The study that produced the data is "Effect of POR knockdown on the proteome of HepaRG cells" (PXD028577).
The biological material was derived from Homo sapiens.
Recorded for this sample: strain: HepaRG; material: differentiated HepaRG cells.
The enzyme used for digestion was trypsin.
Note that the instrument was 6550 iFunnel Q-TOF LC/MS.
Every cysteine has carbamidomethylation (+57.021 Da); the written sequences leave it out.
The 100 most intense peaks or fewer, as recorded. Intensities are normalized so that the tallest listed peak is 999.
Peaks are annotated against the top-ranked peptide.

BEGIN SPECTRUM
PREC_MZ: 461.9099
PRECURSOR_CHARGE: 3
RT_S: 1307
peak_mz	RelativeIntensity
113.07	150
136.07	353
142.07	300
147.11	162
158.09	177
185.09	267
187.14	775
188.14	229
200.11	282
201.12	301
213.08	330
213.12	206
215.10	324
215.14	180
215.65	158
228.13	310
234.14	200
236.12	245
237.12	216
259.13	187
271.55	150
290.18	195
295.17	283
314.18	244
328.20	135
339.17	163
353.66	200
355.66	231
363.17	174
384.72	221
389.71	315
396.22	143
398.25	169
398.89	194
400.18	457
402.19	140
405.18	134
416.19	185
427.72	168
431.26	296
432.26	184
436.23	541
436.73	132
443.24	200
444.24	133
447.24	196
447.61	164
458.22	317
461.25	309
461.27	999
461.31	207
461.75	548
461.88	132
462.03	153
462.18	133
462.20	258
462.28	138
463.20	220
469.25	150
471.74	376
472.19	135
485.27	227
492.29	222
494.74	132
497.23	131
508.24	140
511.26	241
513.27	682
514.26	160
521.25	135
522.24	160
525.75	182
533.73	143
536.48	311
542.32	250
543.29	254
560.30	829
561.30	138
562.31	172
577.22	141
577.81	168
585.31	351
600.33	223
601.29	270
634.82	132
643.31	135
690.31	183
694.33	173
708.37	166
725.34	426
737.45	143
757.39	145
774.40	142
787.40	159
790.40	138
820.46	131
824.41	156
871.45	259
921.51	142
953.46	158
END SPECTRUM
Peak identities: y1 = 147.11, y4 = 431.26, y5 = 560.30, y7 = 774.40, y8 = 871.45, y8++ = 436.23, y9++ = 471.74, y11++ = 585.31, b2 = 215.10, b5 = 513.27, b7 = 725.34, b8 = 824.41, b9 = 953.46, y3-H2O = 314.18, y5-NH3 = 543.29, y7-NH3 = 757.39, y8-NH3++ = 427.72, a5 = 485.27, internal INAP = 396.22, y4 iso1 = 432.26, y8++ iso1 = 436.73, y5 iso1 = 561.30
Likeliest peptide: VDINAPDVEVQGK (prob. 99%)
Monoisotopic mass: 1382.7042 Da | Share of listed intensity explained: 27% | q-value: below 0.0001 | Protein's organism: Homo sapiens